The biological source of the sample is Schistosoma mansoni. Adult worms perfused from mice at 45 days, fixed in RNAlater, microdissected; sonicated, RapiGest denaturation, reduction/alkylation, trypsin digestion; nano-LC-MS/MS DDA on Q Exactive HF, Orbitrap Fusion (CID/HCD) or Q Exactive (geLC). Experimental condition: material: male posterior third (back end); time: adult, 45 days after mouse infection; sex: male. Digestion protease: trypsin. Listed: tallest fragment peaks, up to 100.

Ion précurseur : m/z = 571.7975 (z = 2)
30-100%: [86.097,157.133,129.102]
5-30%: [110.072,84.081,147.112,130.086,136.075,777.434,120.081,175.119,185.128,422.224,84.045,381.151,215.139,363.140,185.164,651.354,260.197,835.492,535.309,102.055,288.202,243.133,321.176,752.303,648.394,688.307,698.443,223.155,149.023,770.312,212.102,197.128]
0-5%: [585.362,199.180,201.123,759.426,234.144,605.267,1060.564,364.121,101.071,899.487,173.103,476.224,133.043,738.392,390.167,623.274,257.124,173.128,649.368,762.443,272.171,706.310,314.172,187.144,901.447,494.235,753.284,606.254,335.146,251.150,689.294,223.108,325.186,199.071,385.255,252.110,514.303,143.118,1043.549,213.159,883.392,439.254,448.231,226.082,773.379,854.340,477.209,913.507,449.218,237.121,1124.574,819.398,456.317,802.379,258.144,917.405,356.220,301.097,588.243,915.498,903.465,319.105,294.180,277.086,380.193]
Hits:
- ENHIEM(+15.99)LLK (confident)
Mods: oxidation on M6; Calculated monoisotopic mass: 1141.5801 Da; Intensity explained: 52%; Cleavages seen: 7 of 8; Observed mass: 1141.580 Da
Matched peaks: 84.05 [imm E-18], 84.08 [imm K-17], 86.10 [imm L/I], 102.06 [a1], 110.07 [imm H], 129.10 [y1-18], 130.09 [y1-17], 147.11 [y1], 226.08 [b2-18], 260.20 [y2], 325.19 [y5(2+)], 363.14 [b3-18], 364.12 [b3-17], 380.19 [internal HIE], 381.15 [b3], 390.17 [internal IEM(+15.99)], 456.32 [y4-64], 476.22 [b4-18], 477.21 [b4-17], 494.24 [b4], 585.36 [y5-64], 605.27 [b5-18], 606.25 [b5-17], 623.27 [b5], 649.37 [y5], 698.44 [y6-64], 706.31 [b6-64], 752.30 [b6-18], 753.28 [b6-17], 762.44 [y6], 770.31 [b6], 819.40 [b7-64], 883.39 [b7], 899.49 [y7]